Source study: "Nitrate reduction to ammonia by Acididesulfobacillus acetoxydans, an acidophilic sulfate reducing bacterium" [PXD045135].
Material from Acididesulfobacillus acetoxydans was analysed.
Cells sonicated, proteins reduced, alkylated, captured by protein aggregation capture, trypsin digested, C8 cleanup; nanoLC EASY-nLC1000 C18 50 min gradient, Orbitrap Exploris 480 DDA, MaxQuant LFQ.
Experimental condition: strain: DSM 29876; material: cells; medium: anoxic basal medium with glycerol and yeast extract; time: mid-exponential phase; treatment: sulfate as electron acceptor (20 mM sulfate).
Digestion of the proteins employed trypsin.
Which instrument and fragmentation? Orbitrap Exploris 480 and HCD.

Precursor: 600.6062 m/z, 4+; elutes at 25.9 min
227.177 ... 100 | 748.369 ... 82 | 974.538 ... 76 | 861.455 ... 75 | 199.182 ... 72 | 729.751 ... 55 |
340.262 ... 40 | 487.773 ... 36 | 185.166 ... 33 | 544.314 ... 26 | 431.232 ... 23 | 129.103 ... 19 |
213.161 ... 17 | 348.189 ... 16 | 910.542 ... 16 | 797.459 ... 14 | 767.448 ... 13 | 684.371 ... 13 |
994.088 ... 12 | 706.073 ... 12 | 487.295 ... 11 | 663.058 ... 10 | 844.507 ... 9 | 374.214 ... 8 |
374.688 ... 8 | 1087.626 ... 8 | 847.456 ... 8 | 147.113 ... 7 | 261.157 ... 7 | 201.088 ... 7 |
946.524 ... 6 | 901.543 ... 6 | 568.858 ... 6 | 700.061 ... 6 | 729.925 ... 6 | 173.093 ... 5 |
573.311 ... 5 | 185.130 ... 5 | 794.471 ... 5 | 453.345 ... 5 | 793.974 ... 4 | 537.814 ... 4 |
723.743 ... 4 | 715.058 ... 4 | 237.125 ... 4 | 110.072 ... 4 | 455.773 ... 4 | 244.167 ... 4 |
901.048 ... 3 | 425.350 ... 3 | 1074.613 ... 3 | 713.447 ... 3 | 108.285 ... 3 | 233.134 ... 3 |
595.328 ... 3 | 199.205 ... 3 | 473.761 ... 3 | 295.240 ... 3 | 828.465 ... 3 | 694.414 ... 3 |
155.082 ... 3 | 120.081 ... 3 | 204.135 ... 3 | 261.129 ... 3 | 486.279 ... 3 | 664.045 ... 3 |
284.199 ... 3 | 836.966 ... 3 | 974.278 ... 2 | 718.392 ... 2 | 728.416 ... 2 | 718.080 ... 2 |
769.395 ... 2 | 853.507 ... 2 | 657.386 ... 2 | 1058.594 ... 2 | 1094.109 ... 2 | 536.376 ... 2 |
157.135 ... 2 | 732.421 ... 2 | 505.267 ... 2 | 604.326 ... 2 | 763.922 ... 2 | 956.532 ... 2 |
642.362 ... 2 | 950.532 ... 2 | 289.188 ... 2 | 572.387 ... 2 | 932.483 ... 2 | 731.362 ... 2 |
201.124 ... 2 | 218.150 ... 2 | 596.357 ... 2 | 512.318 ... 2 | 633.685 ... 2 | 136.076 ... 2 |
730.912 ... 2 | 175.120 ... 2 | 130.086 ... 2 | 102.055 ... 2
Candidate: VLAEGELTKALTVKVDKVSEAAK
Confidence: 99%
Lower-ranked matches: nothing close
Molecular formula: C106H187N27O35
Error: +11.4 ppm
Bonds covered: 18 of 22
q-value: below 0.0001
Protein: Large ribosomal subunit protein uL15 (rplO, A0A8S0X3J8)
Location: 112-134
Organism: Acididesulfobacillus acetoxydans
Observed mass: 2398.396 Da
Residues the ladder does not order: G5-E6, L11-V13, S19-E20
Peaks accounted for: 102.055 (Imm-E), 129.103 (y_1-H2O), 130.086 (y_1-NH3), 147.113 (y_1), 185.166 (a_2), 201.124 (y_2-NH3), 213.161 (b_2), 218.150 (y_2), 284.199 (b_3), 289.188 (y_3), 473.761 (y_9++), 505.267 (y_5), 537.814 (y_10++), 604.326 (y_6), 663.058 (y_19+++), 694.414 (y_13++), 706.073 (y_20+++), 729.751 (y_21+++), 729.925 (y_14++), 732.421 (y_7), 767.448 (y_22+++), 793.974 (y_15++), 794.471 (y_15++ 13C), 844.507 (y_16++), 847.456 (y_8), 901.048 (y_17++), 901.543 (y_17++ 13C), 946.524 (y_9), 994.088 (y_19++), 1058.594 (y_20++), 1074.613 (y_10), 1094.109 (y_21++)